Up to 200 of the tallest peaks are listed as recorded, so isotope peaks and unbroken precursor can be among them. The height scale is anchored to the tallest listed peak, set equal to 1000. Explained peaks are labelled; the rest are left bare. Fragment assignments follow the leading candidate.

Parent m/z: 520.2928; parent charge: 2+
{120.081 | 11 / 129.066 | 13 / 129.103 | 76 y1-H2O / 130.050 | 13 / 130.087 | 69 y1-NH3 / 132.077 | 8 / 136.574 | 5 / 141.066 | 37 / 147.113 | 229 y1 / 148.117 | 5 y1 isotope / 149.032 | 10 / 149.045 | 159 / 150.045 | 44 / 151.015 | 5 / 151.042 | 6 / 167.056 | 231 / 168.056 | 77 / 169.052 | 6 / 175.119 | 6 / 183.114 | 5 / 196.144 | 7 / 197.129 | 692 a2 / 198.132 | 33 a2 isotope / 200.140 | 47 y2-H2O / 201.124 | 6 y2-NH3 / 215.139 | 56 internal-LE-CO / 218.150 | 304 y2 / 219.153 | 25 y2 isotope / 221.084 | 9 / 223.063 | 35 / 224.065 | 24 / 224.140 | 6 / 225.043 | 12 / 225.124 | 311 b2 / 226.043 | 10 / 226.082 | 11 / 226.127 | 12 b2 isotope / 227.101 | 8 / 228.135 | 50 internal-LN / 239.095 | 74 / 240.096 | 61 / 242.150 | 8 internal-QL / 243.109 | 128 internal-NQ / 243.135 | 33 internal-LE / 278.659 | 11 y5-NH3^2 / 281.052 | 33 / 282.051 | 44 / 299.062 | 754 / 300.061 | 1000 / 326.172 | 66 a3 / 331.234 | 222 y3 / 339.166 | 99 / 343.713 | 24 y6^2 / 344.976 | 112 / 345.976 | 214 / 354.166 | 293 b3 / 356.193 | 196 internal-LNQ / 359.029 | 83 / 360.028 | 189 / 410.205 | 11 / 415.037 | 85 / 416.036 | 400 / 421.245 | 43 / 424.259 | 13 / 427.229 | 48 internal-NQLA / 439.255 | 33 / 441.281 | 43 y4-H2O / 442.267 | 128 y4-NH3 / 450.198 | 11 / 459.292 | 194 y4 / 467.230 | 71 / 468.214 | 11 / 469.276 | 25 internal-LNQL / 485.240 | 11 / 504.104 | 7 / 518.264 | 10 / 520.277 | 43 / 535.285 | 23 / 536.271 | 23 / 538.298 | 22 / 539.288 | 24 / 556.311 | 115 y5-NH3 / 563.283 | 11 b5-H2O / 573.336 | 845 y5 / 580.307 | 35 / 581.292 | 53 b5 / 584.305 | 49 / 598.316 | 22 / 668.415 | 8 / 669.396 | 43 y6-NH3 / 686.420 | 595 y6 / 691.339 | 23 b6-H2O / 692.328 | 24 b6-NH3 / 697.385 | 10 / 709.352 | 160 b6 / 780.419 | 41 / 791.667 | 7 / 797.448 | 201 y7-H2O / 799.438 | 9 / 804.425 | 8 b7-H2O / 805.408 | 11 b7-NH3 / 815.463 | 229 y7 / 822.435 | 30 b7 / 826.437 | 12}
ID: [Gln->pyro-Glu]-QLELNQLAK (confidence 99%)
Calculated mass: 1038.5710 Da
Share of listed intensity explained: 56%
Bond coverage: 7 of 8
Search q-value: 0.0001
Precursor neutral mass: 1038.571 Da
Residues the ladder does not order: Q1-L2

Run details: The study covers Spodoptera frugiperda and Trichoplusia ni. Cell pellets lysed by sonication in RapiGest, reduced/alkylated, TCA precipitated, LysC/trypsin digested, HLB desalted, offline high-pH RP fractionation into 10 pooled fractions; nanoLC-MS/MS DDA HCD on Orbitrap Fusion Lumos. Recorded for this sample: strain: High Five; material: cells; extract: tryptic peptides, high pH reversed-phase prefractionated; method: MaxQuant Andromeda peak list, HCD FTMS. The peptides result from digestion with trypsin. Peaks come from MaxQuant's processed lists, in which most multiply charged fragments are given as 1+.